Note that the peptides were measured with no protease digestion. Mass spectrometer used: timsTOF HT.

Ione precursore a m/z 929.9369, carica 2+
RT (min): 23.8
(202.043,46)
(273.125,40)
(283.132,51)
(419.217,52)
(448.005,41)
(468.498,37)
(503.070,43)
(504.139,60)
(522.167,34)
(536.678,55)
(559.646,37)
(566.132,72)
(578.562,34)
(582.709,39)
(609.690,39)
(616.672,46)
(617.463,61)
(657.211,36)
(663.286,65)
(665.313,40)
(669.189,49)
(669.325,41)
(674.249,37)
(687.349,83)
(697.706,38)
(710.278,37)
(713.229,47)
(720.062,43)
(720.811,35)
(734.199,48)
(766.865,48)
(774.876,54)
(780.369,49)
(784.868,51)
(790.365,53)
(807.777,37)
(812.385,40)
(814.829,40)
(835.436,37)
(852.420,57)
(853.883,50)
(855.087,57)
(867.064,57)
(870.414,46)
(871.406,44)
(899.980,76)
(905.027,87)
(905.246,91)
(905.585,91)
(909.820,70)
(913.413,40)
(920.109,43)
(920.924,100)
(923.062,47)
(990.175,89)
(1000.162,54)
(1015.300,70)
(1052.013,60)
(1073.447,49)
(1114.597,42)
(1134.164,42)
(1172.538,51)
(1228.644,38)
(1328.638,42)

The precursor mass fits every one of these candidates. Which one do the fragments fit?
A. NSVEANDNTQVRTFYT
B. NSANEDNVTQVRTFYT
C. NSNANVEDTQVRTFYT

B, namely NSANEDNVTQVRTFYT. The number of matched b and y ions is 6 for A, 9 for B and 6 for C.

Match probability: 99%
Fragment matches: b3 273.125, y2 283.132, y5-H2O 669.325, y5 687.349, b14-NH3(2+) 780.369, y13-H2O(2+) 784.868, b15(2+) 870.414, prec-H2O(2+) 920.924, b10 1073.447, y9 1114.597, b11 1172.538, y10 1228.644, b12 1328.638